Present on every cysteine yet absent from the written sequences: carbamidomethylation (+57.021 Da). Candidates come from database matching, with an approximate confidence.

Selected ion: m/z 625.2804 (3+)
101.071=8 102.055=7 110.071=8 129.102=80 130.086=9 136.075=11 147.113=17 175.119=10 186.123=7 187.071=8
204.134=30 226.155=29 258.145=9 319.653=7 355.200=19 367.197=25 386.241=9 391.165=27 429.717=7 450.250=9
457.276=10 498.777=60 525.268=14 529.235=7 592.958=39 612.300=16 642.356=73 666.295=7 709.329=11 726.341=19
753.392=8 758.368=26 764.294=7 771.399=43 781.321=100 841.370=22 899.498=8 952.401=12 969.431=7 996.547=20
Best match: KTGVAGEDM(ox)QDNSGTYGK, probability 0.99
Modified residues: oxidation on M9; Chemical formula: C75H120N22O32S; Monoisotopic mass: 1872.8160 Da; Matched intensity: 40%; Cleavages seen: 11 of 17; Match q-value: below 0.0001; Protein: Protein kinase C delta type (PRKCD, Q05655); Neutral mass: 1872.819 Da
Fragment matches:
147.113 → y1
204.134 → y2
367.197 → y3
525.268 → y5
612.300 → y6
726.341 → y7
841.370 → y8
969.431 → y9
386.241 → b4
457.276 → b5
758.368 → b8
129.102 → y1-H2O
130.086 → y1-NH3
186.123 → y2-H2O
952.401 → y9-NH3
258.145 → internal-TGV
101.071 → imm. Q
102.055 → imm. E
136.075 → imm. Y

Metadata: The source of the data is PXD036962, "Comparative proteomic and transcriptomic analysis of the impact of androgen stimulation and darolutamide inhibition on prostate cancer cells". Sampled organism(s): Homo sapiens. Sample details: strain: VCaP; material: prostate cancer cell line. Digestion protease: trypsin. Acquisition details: instrument Q Exactive Plus, fragmentation HCD.